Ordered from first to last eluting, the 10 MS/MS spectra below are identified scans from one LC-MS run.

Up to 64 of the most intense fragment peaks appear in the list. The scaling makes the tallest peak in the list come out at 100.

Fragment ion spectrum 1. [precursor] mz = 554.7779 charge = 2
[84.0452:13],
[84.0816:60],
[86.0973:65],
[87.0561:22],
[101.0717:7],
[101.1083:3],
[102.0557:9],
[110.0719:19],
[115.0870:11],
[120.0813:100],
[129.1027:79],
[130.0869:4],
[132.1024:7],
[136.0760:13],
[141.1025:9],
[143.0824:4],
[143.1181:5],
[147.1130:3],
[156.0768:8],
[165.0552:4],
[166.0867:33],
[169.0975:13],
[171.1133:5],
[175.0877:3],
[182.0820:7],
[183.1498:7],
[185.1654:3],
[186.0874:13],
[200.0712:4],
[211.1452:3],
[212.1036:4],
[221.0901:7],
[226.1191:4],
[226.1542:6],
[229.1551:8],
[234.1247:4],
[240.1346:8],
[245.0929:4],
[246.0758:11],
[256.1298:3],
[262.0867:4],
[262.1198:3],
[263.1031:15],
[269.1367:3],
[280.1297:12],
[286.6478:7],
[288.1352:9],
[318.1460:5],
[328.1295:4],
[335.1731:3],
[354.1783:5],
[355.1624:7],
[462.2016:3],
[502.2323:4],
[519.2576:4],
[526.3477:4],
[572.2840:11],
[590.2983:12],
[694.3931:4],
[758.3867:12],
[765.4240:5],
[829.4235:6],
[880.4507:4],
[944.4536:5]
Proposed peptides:
1. KNM[Oxidation]LSPAANF: highly likely, 90%
Assignments: 84.0816 (imm. K-NH3) | 86.0973 (imm. L/I) | 87.0561 (imm. N) | 101.1083 (a1) | 120.0813 (imm. F) | 166.0867 (y1) | 226.1191 (b2-NH3) | 240.1346 (int(PAA)) | 256.1298 (int(SPA)) | 262.1198 (y2-H2O) | 263.1031 (y2-NH3) | 280.1297 (y2) | 286.6478 (b5-H2O 2+) | 335.1731 (b6-H2O 2+) | 354.1783 (int(PAAN)) | 462.2016 (int(NM[Oxidation]LS)) | 502.2323 (y5-NH3) | 519.2576 (y5) | 572.2840 (b5-H2O) | 590.2983 (b5) | 694.3931 (b7-CH4SO) | 758.3867 (b7) | 765.4240 (b8-CH4SO) | 829.4235 (b8)

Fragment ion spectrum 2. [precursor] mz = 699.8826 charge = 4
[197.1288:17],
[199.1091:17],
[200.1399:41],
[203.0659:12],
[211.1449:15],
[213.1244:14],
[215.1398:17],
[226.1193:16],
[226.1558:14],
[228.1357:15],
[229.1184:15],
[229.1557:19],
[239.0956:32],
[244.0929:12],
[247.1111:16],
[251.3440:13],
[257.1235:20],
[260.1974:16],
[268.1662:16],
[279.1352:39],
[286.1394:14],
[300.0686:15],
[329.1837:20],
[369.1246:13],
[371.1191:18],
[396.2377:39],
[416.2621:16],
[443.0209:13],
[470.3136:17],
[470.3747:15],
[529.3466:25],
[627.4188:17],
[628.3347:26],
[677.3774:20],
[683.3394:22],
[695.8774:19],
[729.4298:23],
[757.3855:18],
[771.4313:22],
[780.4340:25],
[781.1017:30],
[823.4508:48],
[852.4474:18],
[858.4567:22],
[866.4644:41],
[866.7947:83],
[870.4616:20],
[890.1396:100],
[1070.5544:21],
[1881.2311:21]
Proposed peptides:
1. KAEEAEKARLEQERAAKEAEIQRL: highly likely, 90%
Assignments: 200.1399 (b2) | 329.1837 (b3) | 416.2621 (y3) | 529.3466 (y4) | 628.3347 (b11 2+) | 729.4298 (y6) | 771.4313 (y13 2+) | 780.4340 (y20 3+) | 823.4508 (y21 3+) | 866.4644 (y22 3+) | 866.7947 (y22 3+ iso1) | 870.4616 (b15 2+) | 890.1396 (y23 3+)

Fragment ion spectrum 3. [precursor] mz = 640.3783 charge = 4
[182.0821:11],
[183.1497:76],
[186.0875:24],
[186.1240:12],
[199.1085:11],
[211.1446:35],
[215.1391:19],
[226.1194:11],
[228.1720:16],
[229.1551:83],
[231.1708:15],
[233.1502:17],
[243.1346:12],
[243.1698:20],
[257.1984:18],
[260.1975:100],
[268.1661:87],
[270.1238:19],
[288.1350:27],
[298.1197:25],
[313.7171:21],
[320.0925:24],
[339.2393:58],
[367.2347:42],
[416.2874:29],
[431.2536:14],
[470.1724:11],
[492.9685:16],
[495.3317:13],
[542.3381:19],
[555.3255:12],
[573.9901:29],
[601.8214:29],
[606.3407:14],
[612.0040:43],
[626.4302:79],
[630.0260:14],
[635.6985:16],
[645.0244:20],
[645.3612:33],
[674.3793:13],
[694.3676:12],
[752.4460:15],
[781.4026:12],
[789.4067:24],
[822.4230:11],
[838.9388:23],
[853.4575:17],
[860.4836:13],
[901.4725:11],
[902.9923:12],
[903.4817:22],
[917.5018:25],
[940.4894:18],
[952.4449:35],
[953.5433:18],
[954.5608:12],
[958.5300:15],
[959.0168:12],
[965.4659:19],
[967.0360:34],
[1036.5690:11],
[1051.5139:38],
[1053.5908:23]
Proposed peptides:
1. KKVADKQIRIEGHTDNVPIGVKL: highly likely, 90%
Assignments: 243.1698 (y2-NH3) | 257.1984 (b2) | 260.1975 (y2) | 268.1661 (int(PIG)) | 313.7171 (y6 2+) | 339.2393 (b3-NH3) | 367.2347 (int(VPIG)) | 416.2874 (y4) | 495.3317 (int(PIGVK)) | 542.3381 (b5) | 573.9901 (b15 3+) | 612.0040 (b16 3+) | 626.4302 (y6) | 645.0244 (b17 3+) | 645.3612 (b17 3+ iso1) | 752.4460 (b13 2+) | 860.4836 (b15 2+) | 917.5018 (b16 2+) | 954.5608 (y9) | 958.5300 (b17-NH3 2+) | 967.0360 (b17 2+)

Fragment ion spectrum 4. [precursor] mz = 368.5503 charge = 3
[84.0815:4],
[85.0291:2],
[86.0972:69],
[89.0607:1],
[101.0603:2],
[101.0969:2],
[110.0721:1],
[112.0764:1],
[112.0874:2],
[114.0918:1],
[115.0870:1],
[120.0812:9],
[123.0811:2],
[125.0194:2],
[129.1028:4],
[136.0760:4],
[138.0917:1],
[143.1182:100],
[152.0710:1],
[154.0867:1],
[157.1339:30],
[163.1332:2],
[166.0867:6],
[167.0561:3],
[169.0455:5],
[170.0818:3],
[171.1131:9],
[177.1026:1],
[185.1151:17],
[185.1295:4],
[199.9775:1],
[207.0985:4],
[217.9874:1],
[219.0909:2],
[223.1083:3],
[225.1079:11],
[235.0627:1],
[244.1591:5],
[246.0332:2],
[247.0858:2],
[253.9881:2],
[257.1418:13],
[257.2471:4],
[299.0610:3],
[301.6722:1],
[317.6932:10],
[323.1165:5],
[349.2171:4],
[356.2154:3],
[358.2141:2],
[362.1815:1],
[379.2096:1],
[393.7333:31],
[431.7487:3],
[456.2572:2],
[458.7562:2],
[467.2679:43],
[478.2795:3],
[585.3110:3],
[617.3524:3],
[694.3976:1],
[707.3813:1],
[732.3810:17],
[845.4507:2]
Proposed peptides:
1. GIAIDRVRGF: almost certain, 99%
Assignments: 86.0972 (imm. L/I) | 112.0874 (imm. R-NH3) | 120.0812 (imm. F) | 143.1182 (a2) | 157.1339 (int(IA-CO)) | 166.0867 (y1) | 171.1131 (b2) | 185.1295 (int(IA)) | 223.1083 (y2) | 317.6932 (y5 2+) | 362.1815 (y3-NH3) | 379.2096 (y3) | 431.7487 (y7 2+) | 456.2572 (int(AIDR)) | 458.7562 (y8-NH3 2+) | 467.2679 (y8 2+) | 478.2795 (y4) | 617.3524 (y5-NH3) | 732.3810 (y6-NH3)

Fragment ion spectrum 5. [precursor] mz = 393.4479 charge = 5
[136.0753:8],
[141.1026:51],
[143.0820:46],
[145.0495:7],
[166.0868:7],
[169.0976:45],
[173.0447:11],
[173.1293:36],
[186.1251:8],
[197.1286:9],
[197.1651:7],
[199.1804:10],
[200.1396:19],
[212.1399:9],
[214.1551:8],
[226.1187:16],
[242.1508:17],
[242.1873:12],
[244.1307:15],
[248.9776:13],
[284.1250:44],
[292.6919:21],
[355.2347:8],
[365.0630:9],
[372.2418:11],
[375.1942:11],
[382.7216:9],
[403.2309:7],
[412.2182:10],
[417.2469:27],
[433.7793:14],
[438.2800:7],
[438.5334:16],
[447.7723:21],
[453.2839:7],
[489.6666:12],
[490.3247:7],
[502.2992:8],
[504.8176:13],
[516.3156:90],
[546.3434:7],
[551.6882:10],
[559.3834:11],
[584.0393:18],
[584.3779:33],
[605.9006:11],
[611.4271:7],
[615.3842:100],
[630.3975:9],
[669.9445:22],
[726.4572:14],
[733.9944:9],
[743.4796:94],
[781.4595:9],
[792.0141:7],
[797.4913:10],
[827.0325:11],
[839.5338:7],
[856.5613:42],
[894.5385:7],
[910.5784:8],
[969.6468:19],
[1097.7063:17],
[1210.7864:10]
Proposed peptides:
1. AAAPADKKIQIIKVVREL: almost certain, 99%
Assignments: 141.1026 (int(AP-CO)) | 143.0820 (b2) | 169.0976 (int(AP)) | 186.1251 (a3) | 214.1551 (int(IQ-CO)) | 242.1508 (int(IQ)) | 242.1873 (int(KI)) | 244.1307 (int(DK)) | 284.1250 (int(PAD)) | 355.2347 (int(IQI)) | 372.2418 (y6 2+) | 412.2182 (int(PADK)) | 417.2469 (y3) | 489.6666 (y12 3+) | 516.3156 (y4) | 551.6882 (y14 3+) | 584.0393 (y15 3+) | 584.3779 (y15 3+ iso1) | 605.9006 (y10 2+) | 615.3842 (y5) | 669.9445 (y11 2+) | 726.4572 (y6-NH3) | 733.9944 (y12 2+) | 743.4796 (y6) | 827.0325 (y14 2+) | 839.5338 (y7-NH3) | 856.5613 (y7) | 969.6468 (y8) | 1097.7063 (y9) | 1210.7864 (y10)

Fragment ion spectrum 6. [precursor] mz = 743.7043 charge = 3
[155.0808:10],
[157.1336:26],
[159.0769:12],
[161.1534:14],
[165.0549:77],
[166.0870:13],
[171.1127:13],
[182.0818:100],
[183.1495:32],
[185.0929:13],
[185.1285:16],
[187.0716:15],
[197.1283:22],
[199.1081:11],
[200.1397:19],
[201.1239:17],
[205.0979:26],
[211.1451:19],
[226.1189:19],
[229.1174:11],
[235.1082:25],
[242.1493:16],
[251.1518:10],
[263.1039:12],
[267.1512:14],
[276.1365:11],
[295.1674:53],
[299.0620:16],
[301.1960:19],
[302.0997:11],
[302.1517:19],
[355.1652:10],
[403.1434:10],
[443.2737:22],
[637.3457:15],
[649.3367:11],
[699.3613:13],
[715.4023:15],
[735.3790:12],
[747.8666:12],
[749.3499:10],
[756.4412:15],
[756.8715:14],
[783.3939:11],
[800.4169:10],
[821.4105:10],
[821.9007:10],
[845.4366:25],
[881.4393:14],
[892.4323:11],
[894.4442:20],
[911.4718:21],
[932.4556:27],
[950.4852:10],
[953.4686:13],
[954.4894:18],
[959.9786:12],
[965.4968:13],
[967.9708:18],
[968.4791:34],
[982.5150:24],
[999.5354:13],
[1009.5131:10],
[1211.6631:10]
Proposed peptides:
1. KTGRPQNEAKTGEDFFGALY: highly likely, 90%
Assignments: 182.0818 (y1) | 242.1493 (int(GAL)) | 276.1365 (int(FGA)) | 295.1674 (y2) | 302.0997 (int(GED)) | 443.2737 (b4) | 699.3613 (b13 2+) | 747.8666 (b14-H2O 2+) | 756.8715 (b14 2+) | 821.4105 (b15-H2O 2+) | 821.9007 (b15-NH3 2+) | 894.4442 (b8-NH3) | 911.4718 (b8) | 932.4556 (b17 2+) | 965.4968 (b9-NH3) | 967.9708 (b18 2+) | 968.4791 (b18 2+ iso1) | 982.5150 (b9) | 1211.6631 (b11)

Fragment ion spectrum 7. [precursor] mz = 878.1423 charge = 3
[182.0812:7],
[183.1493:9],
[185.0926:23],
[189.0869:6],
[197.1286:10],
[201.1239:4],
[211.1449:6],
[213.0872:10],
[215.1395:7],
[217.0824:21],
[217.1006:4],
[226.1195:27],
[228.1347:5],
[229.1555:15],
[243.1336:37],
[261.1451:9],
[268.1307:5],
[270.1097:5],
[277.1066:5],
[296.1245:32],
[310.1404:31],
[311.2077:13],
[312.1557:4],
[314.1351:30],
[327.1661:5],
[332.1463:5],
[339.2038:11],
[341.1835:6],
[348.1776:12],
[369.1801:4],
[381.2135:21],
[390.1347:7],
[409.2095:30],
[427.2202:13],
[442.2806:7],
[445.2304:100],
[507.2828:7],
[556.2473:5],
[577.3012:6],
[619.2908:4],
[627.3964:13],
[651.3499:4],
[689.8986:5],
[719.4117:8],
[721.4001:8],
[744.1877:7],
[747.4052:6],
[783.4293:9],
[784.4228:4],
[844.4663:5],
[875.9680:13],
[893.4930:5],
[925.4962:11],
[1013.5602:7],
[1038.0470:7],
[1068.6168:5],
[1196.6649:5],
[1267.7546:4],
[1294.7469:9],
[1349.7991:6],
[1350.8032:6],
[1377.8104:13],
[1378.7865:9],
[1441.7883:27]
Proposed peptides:
1. AITRGKPLTEQVM[Oxidation]PPDVPAGLPSEL: highly likely, 90%
Assignments: 226.1195 (int(PAG)) | 243.1336 (y2-H2O) | 261.1451 (y2) | 296.1245 (int(PSE-H2O)) | 310.1404 (int(PPD)) | 312.1557 (int(PDV)) | 314.1351 (int(PSE)) | 339.2038 (int(PAGL)) | 348.1776 (y3) | 409.2095 (int(PPDV)) | 427.2202 (y4-H2O) | 442.2806 (b4) | 445.2304 (y4) | 577.3012 (int(PPDVPA)) | 627.3964 (b6) | 721.4001 (b13 2+) | 783.4293 (y8) | 875.9680 (b16 2+) | 925.4962 (b17 2+) | 1038.0470 (b20 2+) | 1294.7469 (b12) | 1441.7883 (b13)

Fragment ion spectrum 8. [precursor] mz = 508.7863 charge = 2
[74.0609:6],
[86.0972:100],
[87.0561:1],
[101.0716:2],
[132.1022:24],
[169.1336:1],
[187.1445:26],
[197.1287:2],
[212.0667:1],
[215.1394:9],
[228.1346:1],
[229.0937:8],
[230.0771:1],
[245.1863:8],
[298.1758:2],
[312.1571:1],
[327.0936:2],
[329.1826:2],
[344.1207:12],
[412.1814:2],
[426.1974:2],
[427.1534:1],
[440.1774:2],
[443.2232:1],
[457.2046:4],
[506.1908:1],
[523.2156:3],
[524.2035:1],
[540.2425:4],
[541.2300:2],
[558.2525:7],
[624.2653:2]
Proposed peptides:
1. TINNDITLL: highly likely, 95%
Assignments: 74.0609 (a1) | 86.0972 (imm. L/I) | 87.0561 (imm. N) | 132.1022 (y1) | 187.1445 (a2) | 197.1287 (b2-H2O) | 215.1394 (b2) | 228.1346 (int(IN)) | 229.0937 (int(NN)) | 230.0771 (int(ND)) | 245.1863 (y2) | 312.1571 (b3-NH3) | 329.1826 (b3) | 344.1207 (int(NND)) | 426.1974 (b4-NH3) | 443.2232 (b4) | 457.2046 (int(INND)) | 540.2425 (b5-H2O) | 541.2300 (b5-NH3) | 558.2525 (b5)

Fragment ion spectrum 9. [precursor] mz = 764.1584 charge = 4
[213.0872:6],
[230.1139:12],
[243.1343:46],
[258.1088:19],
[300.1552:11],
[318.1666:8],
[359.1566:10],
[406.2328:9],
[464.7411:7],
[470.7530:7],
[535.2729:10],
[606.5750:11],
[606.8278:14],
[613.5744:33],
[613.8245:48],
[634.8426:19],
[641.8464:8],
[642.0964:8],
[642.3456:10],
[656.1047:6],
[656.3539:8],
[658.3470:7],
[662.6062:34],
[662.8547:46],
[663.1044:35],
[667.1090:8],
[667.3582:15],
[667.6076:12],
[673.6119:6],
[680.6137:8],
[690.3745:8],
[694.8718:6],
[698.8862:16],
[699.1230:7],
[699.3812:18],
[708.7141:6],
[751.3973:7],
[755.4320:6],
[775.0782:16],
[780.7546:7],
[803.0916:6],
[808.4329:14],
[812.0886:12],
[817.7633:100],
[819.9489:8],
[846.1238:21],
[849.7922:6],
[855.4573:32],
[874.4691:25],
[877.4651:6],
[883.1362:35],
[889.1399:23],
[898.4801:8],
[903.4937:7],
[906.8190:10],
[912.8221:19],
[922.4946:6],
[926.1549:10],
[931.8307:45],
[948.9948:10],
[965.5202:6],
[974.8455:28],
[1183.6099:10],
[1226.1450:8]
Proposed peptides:
1. AGQRRLEEEAKKLEEEARQAQITAGEL: almost certain, 99%
Assignments: 230.1139 (int(TAG)) | 243.1343 (y2-H2O) | 258.1088 (int(AGE)) | 300.1552 (y3-H2O) | 318.1666 (y3) | 359.1566 (int(TAGE)) | 406.2328 (b7 2+) | 470.7530 (b8 2+) | 535.2729 (b9 2+) | 634.8426 (b11 2+) | 690.3745 (b12-NH3 2+) | 698.8862 (b12 2+) | 708.7141 (b18 3+) | 751.3973 (b19 3+) | 755.4320 (b13 2+) | 775.0782 (b20 3+) | 817.7633 (b21 3+) | 819.9489 (b14 2+) | 855.4573 (b22 3+) | 889.1399 (b23 3+) | 912.8221 (b24 3+) | 922.4946 (b8-H2O) | 931.8307 (b25 3+) | 948.9948 (b16 2+) | 974.8455 (b26 3+) | 1226.1450 (b21 2+)

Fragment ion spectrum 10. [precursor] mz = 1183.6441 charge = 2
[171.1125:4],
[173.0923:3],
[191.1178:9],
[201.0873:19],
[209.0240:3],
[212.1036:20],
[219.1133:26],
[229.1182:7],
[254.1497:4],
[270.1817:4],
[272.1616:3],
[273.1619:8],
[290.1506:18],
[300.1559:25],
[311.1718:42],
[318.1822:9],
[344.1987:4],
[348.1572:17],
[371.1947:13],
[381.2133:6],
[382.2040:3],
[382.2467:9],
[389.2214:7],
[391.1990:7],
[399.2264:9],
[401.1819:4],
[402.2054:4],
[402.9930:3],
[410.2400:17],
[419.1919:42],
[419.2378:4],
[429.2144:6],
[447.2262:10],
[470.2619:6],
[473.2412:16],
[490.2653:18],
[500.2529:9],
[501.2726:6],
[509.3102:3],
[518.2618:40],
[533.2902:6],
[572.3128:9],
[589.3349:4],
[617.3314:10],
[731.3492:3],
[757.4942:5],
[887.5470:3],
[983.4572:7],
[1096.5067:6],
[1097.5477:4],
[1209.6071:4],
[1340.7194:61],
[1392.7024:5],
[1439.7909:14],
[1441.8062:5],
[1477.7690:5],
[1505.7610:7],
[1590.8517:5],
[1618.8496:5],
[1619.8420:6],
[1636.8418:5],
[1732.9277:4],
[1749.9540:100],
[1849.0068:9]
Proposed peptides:
1. AFAEVVPNVVPNNEERTAAIIL: highly likely, 90%
Assignments: 173.0923 (int(TA)) | 191.1178 (a2) | 201.0873 (int(AE)) | 212.1036 (int(PN)) | 219.1133 (b2) | 229.1182 (int(EV)) | 290.1506 (b3) | 300.1559 (int(AEV)) | 311.1718 (int(VPN)) | 348.1572 (int(FAE)) | 391.1990 (a4) | 399.2264 (int(AEVV)) | 401.1819 (b4-H2O) | 410.2400 (int(VVPN)) | 419.1919 (b4) | 447.2262 (int(FAEV)) | 490.2653 (a5) | 500.2529 (b5-H2O) | 518.2618 (b5) | 589.3349 (a6) | 617.3314 (b6) | 757.4942 (y7) | 1340.7194 (y12) | 1439.7909 (y13) | 1732.9277 (y16-NH3) | 1749.9540 (y16) | 1849.0068 (y17)

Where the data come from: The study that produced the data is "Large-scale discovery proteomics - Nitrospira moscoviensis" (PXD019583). The sample analysed here came from Nitrospira moscoviensis. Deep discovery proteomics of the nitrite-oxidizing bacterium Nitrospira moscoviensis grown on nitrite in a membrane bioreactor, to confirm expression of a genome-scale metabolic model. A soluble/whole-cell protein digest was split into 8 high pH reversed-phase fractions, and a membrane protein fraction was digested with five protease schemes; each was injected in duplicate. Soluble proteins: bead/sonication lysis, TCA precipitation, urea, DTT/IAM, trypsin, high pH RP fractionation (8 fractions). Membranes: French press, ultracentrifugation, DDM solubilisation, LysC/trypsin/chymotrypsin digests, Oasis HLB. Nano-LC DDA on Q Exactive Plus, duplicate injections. Conditions of this sample: strain: M-1; genome: NZ_CP011801.1; material: cells; medium: NOB mineral salts medium with nitrite; setting: membrane bioreactor, steady state; extract: membrane protein fraction (DDM solubilised). The protease used was chymotrypsin.